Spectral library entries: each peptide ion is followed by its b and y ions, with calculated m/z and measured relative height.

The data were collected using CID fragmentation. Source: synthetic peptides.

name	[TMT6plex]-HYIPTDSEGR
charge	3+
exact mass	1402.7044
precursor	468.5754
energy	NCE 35
mz;rel. int.;Annotation
175.119;2;y1
232.140;6;y2
265.650;52;b2^2+
322.192;100;b3^2+
370.718;1;b4^2+
381.175;19;y7^2+
421.242;2;b5^2+
437.717;4;y8^2+
448.215;9;y4
478.756;6;b6^2+
530.292;7;b2
563.242;3;y5
586.793;15;b8^2+
615.304;4;b9^2+
643.377;6;b3
664.290;2;y6
761.342;67;y7
874.427;4;y8

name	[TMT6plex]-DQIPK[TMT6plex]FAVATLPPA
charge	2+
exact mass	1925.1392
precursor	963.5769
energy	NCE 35
mz;rel. int.;Annotation
284.160;4;y3
473.256;1;b2
586.340;3;b3
629.882;4;b7^2+
679.416;11;b8^2+
714.934;15;b9^2+
765.458;57;b10^2+
822.000;100;b11^2+
870.527;11;b12^2+
1340.814;1;y11
1357.824;2;b8
1428.861;1;b9
1529.909;2;b10
1642.993;24;b11

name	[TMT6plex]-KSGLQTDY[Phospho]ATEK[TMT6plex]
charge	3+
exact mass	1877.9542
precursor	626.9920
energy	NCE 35
mz;rel. int.;Annotation
303.687;1;y3^2+
358.265;1;b1
372.234;3;b5^2+
376.276;31;y1
422.758;3;b6^2+
445.297;4;b2
460.720;1;y5^2+
480.272;10;b7^2+
502.319;3;b3
505.318;22;y2
518.234;9;y6^2+
568.757;26;y7^2+
601.786;17;b8^2+
606.366;55;y3
615.403;100;b4
637.305;18;b9^2+
677.403;15;y4
687.829;20;b10^2+
689.329;4;y9^2+
717.839;2;y10^2+
743.461;35;b5
752.350;24;b11^2+
761.355;2;y11^2+
844.509;4;b6
920.433;6;y5
959.536;2;b7
1035.460;3;y6
1136.507;2;y7

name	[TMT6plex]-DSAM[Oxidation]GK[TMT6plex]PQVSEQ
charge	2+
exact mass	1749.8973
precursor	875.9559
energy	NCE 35
mz;rel. int.;Annotation
345.197;58;b1
363.151;2;y3
432.229;12;b2
462.219;1;y4
503.266;12;b3
522.798;2;y7^2+
532.794;14;b6^2+
590.278;2;y5
645.350;31;b8^2+
650.302;7;b4
660.345;3;y10^2+
687.331;58;y6
694.884;62;b9^2+
707.323;3;b5
738.400;32;b10^2+
802.921;100;b11^2+
1044.589;11;y7
1064.581;60;b6
1101.610;15;y8
1248.646;5;y9
1289.692;2;b8
1319.683;3;y10
1388.761;3;b9
1406.715;50;y11
1475.793;2;b10
1604.835;1;b11

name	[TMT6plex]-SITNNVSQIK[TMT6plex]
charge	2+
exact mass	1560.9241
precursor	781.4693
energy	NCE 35
mz;rel. int.;Annotation
317.202;26;b1
376.276;87;y1
402.263;18;y5^2+
430.286;28;b2
459.285;1;y6^2+
489.360;46;y2
531.334;19;b3
617.418;21;y3
645.377;20;b4
704.450;100;y4
759.420;81;b5
803.519;24;y5
858.488;66;b6
917.562;23;y6
945.520;17;b7
1031.605;33;y7
1073.579;37;b8
1132.652;54;y8
1186.663;63;b9
1245.736;17;y9

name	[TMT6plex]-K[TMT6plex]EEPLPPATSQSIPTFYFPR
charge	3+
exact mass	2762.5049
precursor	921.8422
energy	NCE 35
mz;rel. int.;Annotation
358.739;2;b2^2+
419.240;1;y3
423.260;6;b3^2+
464.240;1;y7^2+
471.787;6;b4^2+
528.329;14;b5^2+
576.855;6;b6^2+
582.303;3;y4
587.428;1;b1
660.900;9;b8^2+
711.424;9;b9^2+
716.471;2;b2
729.372;2;y5
754.940;4;b10^2+
806.412;1;y14^2+
818.969;15;b11^2+
830.420;2;y6
845.513;10;b3
854.938;100;y15^2+
862.485;20;b12^2+
911.480;4;y16^2+
927.472;22;y7
1018.077;1;b15^2+
1040.556;6;y8
1055.650;58;b5
1091.612;2;b16^2+
1127.588;12;y9
1173.143;4;b17^2+
1246.677;3;b18^2+
1255.647;5;y10
1295.204;1;b19^2+
1320.793;2;b8
1342.679;6;y11
1443.727;4;y12
1514.764;1;y13
1611.817;5;y14
1708.869;5;y15
1837.047;1;b13

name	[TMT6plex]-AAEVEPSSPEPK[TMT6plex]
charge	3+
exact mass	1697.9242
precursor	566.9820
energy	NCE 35
mz;rel. int.;Annotation
237.168;8;y2^2+
301.207;1;b1
350.216;78;y4^2+
376.276;6;y1
393.732;26;y5^2+
473.328;76;y2
485.774;80;y7^2+
501.287;7;b3
550.295;5;y8^2+
599.829;2;y9^2+
600.355;8;b4
602.371;5;y3
699.424;60;y4
729.398;100;b5
786.456;3;y5
873.488;1;y6
913.483;10;b7
970.541;2;y7
1000.515;46;b8
1226.610;2;b10

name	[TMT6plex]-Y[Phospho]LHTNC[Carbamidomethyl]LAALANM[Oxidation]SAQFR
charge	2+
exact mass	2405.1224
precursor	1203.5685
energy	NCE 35
mz;rel. int.;Annotation
450.246;7;y3
473.200;26;b1
521.283;7;y4
527.261;5;y9^2+
562.779;5;y10^2+
586.284;26;b2
598.298;4;y11^2+
608.315;10;y5
677.315;3;b9^2+
723.343;23;b3
733.857;11;b10^2+
734.855;11;y13^2+
755.350;14;y6
769.375;9;b11^2+
791.877;6;y14^2+
824.391;13;b4
826.397;16;b12^2+
842.401;24;y15^2+
869.393;34;y7
899.915;24;b13^2+
910.930;22;y16^2+
938.433;34;b5
940.431;65;y8
943.431;34;b14^2+
967.472;21;y17^2+
978.949;12;b15^2+
1042.978;20;b16^2+
1053.515;50;y9
1098.464;43;b6
1116.513;24;b17^2+
1124.552;100;y10
1195.589;7;y11
1211.548;12;b7
1282.585;51;b8
1308.673;8;y12
1353.622;47;b9
1466.706;56;b10
1468.703;15;y13
1537.744;30;b11
1582.746;15;y14
1651.786;24;b12
1683.794;22;y15
1798.822;4;b13
1820.853;23;y16
1885.854;3;b14
1933.937;10;y17

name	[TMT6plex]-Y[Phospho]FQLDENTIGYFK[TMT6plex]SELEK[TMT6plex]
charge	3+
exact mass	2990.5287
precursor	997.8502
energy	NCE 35
mz;rel. int.;Annotation
374.226;1;y4^2+
376.276;34;y1
417.742;1;y5^2+
473.200;16;b1
505.318;9;y2
596.371;14;y6^2+
618.402;20;y3
620.268;6;b2
669.905;15;y7^2+
747.445;14;y4
748.327;19;b3
751.437;16;y8^2+
779.948;38;y9^2+
834.477;38;y5
836.490;29;y10^2+
861.411;23;b4
887.014;14;y11^2+
944.035;31;y12^2+
976.438;100;b5
1008.556;50;y13^2+
1066.070;28;y14^2+
1079.537;21;b13^2+
1105.480;20;b6
1122.612;22;y15^2+
1186.641;12;y16^2+
1187.574;20;b15^2+
1191.735;20;y6
1219.523;9;b7
1244.116;13;b16^2+
1260.175;21;y17^2+
1308.637;30;b17^2+
1320.571;5;b8
1338.803;11;y7
1433.655;3;b9
1490.677;6;b10
1501.867;3;y8
1558.888;17;y9
1653.740;4;b11
1671.972;3;y10
1773.020;1;y11
1800.808;2;b12

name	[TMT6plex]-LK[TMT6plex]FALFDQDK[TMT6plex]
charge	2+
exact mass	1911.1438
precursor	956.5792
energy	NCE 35
mz;rel. int.;Annotation
343.254;3;b1
376.276;68;y1
491.303;4;y2
516.354;2;b5^2+
589.889;1;b6^2+
619.361;66;y3
647.402;16;b7^2+
700.512;27;b2
711.431;2;b8^2+
734.388;14;y4
768.945;25;b9^2+
785.456;16;y9^2+
847.581;20;b3
881.457;22;y5
918.618;25;b4
994.541;13;y6
1031.702;24;b5
1065.578;16;y7
1178.770;14;b6
1212.646;22;y8
1293.797;100;b7
1421.856;6;b8
1536.883;66;b9
1569.904;6;y9

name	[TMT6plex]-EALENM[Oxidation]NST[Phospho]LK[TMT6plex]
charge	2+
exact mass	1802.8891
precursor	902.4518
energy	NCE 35
mz;rel. int.;Annotation
359.213;9;b1
376.276;34;y1
430.250;6;b2
489.360;55;y2
543.334;10;b3
670.374;7;y3
672.377;16;b4
723.349;2;y10^2+
757.406;7;y4
786.419;13;b5
871.449;100;y5
933.455;4;b6
1018.484;4;y6
1047.498;2;b7
1132.527;5;y7
1134.530;2;b8
1261.570;1;y8
1315.544;1;b9
1428.628;3;b10
1445.691;2;y10